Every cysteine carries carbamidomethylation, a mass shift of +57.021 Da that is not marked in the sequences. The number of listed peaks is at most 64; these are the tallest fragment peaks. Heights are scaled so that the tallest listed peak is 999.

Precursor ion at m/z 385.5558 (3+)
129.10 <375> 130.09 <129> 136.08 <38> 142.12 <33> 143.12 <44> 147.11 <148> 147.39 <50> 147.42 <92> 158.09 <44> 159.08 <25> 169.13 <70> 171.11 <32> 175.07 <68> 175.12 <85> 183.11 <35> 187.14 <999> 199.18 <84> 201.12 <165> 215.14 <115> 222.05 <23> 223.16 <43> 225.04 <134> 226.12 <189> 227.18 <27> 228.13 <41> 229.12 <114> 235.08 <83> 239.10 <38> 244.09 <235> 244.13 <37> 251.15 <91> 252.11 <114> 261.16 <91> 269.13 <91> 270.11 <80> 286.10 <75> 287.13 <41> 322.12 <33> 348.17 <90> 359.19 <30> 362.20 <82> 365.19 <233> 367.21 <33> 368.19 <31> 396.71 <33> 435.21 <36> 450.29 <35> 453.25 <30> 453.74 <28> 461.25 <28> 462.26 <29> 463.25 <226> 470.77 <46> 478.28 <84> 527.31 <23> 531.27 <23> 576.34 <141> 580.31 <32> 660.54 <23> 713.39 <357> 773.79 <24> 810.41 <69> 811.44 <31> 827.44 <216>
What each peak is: 147.11 y1 +K, 261.16 y2 +N, 362.20 y3 +T, 463.25 y4 +T, 576.34 y5 +L, 713.39 y6 +H, 827.44 y7 +N, 470.77 y8(2+) +I, 527.31 y9(2+) +L, 215.14 b2 +TL, 129.10 y1-H2O, 130.09 y1-NH3, 244.13 y2-NH3, 810.41 y7-NH3, 187.14 a2, 199.18 LI-CO internal, 223.16 HL-CO internal, 227.18 LI internal, 228.13 IN internal, 251.15 HL internal, 252.11 NH internal, 365.19 INH internal, 453.25 HLTT internal, 478.28 LINH internal
Peptide candidates:
1. TLINHLTTNK (confident, 99%)
Formula: C50H87N15O16 | Calculated monoisotopic mass: 1153.6455 Da | Precursor error: +0.0 ppm | Matched intensity: 61% | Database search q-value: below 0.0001

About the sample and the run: Organisms in this study: Spodoptera frugiperda and Trichoplusia ni. Sample conditions: strain: High Five; material: cells; extract: tryptic peptides, high pH reversed-phase prefractionated; method: MaxQuant Andromeda peak list, HCD FTMS. The protease here was trypsin. Fragments with a clear isotope pattern were recalculated as singly charged ions.